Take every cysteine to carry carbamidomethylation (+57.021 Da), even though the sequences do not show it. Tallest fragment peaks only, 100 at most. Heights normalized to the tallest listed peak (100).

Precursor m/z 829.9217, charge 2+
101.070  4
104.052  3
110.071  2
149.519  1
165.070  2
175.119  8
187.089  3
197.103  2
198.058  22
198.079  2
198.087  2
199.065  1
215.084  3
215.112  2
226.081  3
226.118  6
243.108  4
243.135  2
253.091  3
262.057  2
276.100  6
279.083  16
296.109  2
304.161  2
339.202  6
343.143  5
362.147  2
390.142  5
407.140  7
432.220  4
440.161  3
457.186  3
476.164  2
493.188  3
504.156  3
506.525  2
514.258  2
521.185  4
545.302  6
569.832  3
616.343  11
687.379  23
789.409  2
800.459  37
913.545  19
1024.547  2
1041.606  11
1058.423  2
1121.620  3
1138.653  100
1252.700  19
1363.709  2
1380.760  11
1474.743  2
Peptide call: MM[Oxidation]QNPQILAALQER (80%); or M[Oxidation]MQNPQILAALQER (20%)
Too few site-determining ions to place the modification firmly.
Precursor neutral mass: 1657.829 Da
Fragment matches under the best match:
175.119 y1
304.161 y2
432.220 y3
545.302 y4
616.343 y5
687.379 y6
800.459 y7
913.545 y8
1041.606 y9
1138.653 y10
569.832 y10 2+
1252.700 y11
1380.760 y12
279.083 b2
407.140 b3
521.185 b4
1121.620 y10-NH3
215.084 b2-CH4SO
343.143 b3-CH4SO
457.186 b4-CH4SO
504.156 b4-NH3
493.188 a4
215.112 internal QN-CO
226.118 internal PQ
243.108 internal QN
276.100 internal M[Oxidation]Q
339.202 internal PQI
390.142 internal M[Oxidation]QN
101.070 immonium Q
104.052 immonium M

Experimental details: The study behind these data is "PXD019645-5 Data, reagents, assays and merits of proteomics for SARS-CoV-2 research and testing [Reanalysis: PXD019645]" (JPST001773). Proteins were proteolysed with trypsin. Measurements were performed with Orbitrap Fusion Lumos as the instrument.